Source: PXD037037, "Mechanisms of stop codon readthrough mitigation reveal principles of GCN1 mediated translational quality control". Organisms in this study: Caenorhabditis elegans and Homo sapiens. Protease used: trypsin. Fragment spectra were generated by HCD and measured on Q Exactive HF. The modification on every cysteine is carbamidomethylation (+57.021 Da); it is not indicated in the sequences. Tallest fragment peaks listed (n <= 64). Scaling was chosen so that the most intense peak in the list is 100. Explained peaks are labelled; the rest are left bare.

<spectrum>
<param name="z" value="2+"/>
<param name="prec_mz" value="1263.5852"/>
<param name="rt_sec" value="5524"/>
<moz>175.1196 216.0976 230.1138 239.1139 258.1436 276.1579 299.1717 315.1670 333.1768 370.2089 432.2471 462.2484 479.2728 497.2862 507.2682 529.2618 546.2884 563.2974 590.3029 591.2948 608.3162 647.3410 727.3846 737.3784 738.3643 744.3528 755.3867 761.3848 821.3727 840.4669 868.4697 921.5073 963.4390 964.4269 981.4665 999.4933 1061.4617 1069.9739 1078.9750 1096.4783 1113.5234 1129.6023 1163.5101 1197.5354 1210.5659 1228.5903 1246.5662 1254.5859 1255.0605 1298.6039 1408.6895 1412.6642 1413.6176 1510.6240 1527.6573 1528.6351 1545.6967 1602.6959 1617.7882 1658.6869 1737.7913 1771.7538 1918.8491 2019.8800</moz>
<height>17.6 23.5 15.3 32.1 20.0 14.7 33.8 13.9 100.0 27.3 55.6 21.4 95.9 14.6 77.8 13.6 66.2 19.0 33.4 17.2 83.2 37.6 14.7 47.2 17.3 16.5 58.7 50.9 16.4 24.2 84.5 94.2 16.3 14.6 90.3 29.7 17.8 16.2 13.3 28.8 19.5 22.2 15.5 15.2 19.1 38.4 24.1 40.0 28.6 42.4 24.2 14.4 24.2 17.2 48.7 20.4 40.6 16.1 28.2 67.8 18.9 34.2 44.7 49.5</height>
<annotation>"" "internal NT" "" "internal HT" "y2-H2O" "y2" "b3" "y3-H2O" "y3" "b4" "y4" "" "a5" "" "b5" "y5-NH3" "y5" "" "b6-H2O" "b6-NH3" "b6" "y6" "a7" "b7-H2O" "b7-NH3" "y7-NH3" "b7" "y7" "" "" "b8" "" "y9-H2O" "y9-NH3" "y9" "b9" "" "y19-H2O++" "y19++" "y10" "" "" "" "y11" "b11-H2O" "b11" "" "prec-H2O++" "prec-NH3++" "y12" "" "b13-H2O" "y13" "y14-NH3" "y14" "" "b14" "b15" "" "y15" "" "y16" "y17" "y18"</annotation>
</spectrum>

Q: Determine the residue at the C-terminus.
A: K, that is, lysine.

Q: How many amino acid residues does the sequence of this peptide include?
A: Its length is 23 residues.

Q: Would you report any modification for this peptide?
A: No modification to report.

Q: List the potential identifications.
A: LANAHTFIMNDTTDGYNTNVGEK
Conf.: almost certain, 99%

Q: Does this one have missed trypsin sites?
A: None present.

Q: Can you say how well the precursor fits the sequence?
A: Using the theoretical m/z of 1263.5819, one obtains an error of +2.6 ppm.